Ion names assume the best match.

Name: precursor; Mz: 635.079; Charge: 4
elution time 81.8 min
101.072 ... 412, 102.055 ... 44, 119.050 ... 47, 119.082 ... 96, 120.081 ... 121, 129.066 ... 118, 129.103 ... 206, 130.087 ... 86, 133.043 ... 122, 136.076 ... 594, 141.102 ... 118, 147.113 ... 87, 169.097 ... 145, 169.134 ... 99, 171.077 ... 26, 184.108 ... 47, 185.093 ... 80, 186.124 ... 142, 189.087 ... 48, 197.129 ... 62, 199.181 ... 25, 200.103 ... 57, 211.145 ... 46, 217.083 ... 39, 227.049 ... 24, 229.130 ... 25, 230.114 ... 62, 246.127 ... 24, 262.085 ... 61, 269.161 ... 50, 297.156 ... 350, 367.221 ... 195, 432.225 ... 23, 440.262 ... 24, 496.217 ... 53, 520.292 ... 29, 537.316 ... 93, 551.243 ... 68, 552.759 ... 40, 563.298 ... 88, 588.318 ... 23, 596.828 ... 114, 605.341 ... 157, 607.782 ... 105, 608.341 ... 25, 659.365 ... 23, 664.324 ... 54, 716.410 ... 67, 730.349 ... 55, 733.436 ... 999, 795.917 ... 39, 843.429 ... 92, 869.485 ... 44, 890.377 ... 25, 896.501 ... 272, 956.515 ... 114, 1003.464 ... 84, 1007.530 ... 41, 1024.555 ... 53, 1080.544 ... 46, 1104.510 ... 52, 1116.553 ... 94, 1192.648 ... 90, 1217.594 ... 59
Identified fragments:
101.072,a2
102.055,imm E
120.081,imm F
129.066,b2
129.103,y1-H2O
130.087,y1-NH3
133.043,imm C(cam)
136.076,imm Y
141.102,internal PA-CO
147.113,y1
169.097,internal PA
169.134,internal PV-CO
189.087,internal SE-CO
197.129,internal PV
200.103,internal QA
211.145,internal LP
217.083,internal SE
230.114,b3
262.085,internal TC(+57.02)
269.161,y4^2+
297.156,internal PAQ
367.221,y6^2+
440.262,internal PVSR
520.292,y4-NH3
537.316,y4
551.243,b11-H2O^2+
588.318,y10-NH3^2+
596.828,y10^2+
607.782,b12-H2O^2+
664.324,b13-H2O^2+
716.410,y6-NH3
733.436,y6
896.501,y7
1007.530,y8-NH3
1024.555,y8
1192.648,y10
Call: GATC(+57.02)SSEARQALLPAQYPVSRFK 90%
Mods: carbamidomethylation on C4 | Matched intensity: 76% | Backbone bonds with an ion: 8 of 22 | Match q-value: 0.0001 | From protein: G protein-regulated inducer of neurite outgrowth 3 (Gprin3, Q8BWS5) | Position in protein: 265-287 | Protein's organism: Mus musculus | Measured neutral mass: 2536.287 Da | Residues the ladder does not order: G1-A2, C4-L13, P14-A15, P18-V19, S20-F22

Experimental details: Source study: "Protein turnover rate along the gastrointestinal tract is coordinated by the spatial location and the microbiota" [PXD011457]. Species: Mus musculus. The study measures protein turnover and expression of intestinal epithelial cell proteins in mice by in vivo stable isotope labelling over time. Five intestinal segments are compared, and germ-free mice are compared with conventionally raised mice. Sample details: fraction: SAX fraction pH 11. Proteins were cut into peptides with trypsin. Note that fragmentation was by HCD.